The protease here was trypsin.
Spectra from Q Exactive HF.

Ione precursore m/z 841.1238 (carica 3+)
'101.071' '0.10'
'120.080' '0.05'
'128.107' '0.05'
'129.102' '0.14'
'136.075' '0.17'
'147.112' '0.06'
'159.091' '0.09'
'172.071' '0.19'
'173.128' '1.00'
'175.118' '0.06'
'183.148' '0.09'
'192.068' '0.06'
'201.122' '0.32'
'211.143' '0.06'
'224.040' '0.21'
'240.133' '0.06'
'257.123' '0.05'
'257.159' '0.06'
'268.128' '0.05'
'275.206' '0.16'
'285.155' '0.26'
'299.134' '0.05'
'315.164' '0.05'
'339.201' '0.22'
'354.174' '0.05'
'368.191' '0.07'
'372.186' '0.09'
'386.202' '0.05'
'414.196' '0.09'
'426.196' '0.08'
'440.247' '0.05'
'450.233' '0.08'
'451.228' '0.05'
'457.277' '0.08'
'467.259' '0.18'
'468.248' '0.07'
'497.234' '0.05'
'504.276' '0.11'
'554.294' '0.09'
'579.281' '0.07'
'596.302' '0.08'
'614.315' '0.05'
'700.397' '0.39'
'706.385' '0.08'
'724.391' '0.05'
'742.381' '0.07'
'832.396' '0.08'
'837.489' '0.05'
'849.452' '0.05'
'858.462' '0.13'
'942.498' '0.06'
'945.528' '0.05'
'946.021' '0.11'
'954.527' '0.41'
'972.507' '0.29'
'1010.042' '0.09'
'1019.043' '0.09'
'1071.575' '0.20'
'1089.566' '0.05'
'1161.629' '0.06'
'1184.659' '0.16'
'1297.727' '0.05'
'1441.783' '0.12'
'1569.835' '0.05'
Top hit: TVNGLEPIQQGSILVNGTPVNDKK - secure, 99%
Mods: none
Molecular formula: C109H185N31O37
Calculated monoisotopic mass: 2520.3548 Da
Mass error: -2.1 ppm
Share of listed intensity explained: 74%
Cleavages seen: 15 of 23
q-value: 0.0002
Neutral mass: 2520.350 Da
Stretches of unproven order: T1-V2, P7-I8, G11-I13, G17-T18, P19-V20, N21-D22
Labelled peaks: 101.07 is Q immonium, 129.10 is y1-H2O+, 147.11 is y1+, 172.07 is int(NG), 173.13 is a2+, 183.15 is int(PI-CO), 201.12 is b2+, 211.14 is int(PI), 257.12 is int(QQ), 275.21 is y2+, 285.16 is int(NGL), 315.16 is b3+, 339.20 is int(PIQ), 354.17 is b4-H2O+, 372.19 is b4+, 386.20 is int(QGSI), 414.20 is int(NGLE), 426.20 is int(PVND), 467.26 is b5-H2O+, 504.28 is y4+, 554.29 is int(PVNDK), 596.30 is b6-H2O+, 614.32 is b6+, 700.40 is y6+, 849.45 is y16++, 858.46 is y8+, 945.53 is y18-H2O++, 946.02 is y18-NH3++, 954.53 is y18++, 972.51 is y9+, 1010.04 is y19-H2O++, 1019.04 is y19++, 1071.58 is y10+, 1184.66 is y11+, 1441.78 is y14+